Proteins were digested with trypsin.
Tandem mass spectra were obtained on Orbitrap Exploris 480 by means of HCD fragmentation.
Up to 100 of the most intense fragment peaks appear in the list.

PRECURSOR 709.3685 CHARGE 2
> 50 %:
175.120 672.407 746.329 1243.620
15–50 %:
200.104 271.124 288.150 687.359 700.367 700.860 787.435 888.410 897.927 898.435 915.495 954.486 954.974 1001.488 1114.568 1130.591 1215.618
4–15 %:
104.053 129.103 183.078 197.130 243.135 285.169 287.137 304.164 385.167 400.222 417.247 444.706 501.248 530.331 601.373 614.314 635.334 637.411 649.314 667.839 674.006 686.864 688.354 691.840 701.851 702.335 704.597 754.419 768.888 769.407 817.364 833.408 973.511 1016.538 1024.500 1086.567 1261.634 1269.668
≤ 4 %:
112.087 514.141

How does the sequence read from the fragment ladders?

Precursor (2+) at m/z 709.3685: neutral mass 1416.722 Da.

y ions read from the C-terminal end; the starting point is water plus a proton (19.018):
y1 175.120: +156.102 = R
y2 304.164: +129.044 = E
y3 417.247: +113.083 = L/I
y4 530.331: +113.084 = L/I
y5 601.373: +71.042 = A
y6 672.407: +71.034 = A
y7 787.435: +115.028 = D
y8 915.495: +128.060 = Q
y9 1016.538: +101.043 = T
y10 1130.591: +114.053 = N
Subtracting the last y ion from MH+: 287.14 = a gap (could be M + R, or T + W, in either order)

b series, N-terminal end first, starting from the mass of a proton (1.007):
b2 288.150: +287.143 = a gap (could be M + R, or T + W, in either order)
b? 746.329: +458.179 = a stretch that the mass alone does not identify
b? 817.364: +71.035 = A
b? 888.410: +71.046 = A
b? 1001.488: +113.078 = L/I
b? 1114.568: +113.080 = L/I
b? 1243.620: +129.052 = E
Step from the last b ion to MH+ less water: 156.10 = R

Reading, N- to C-terminus: <gap 287.143>NTQDAALLER (unresolved stretches are given as masses). Each L may be isoleucine.

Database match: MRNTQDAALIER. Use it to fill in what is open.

MR weighs 287.142, for the gap of 287.143.
Total: 1416.714 Da calculated, 1416.722 Da from the precursor.

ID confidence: 99%
Peak identities: 104.05 [immonium M], 112.09 [immonium R-NH3], 175.12 [y1+], 243.14 [int IE], 271.12 [b2-NH3+], 287.14 [y2-NH3+], 288.15 [b2+], 304.16 [y2+], 385.17 [b3-NH3+], 400.22 [y3-NH3+], 417.25 [y3+], 444.71 [b8++], 501.25 [b9++], 530.33 [y4+], 601.37 [y5+], 635.33 [y11-NH3++], 672.41 [y6+], 700.37 [p-H2O++], 700.86 [p-NH3++], 746.33 [b6+], 787.44 [y7+], 817.36 [b7+], 888.41 [b8+], 915.50 [y8+], 1001.49 [b9+], 1016.54 [y9+], 1114.57 [b10+], 1130.59 [y10+], 1215.62 [a11+], 1243.62 [b11+], 1269.67 [y11-NH3+]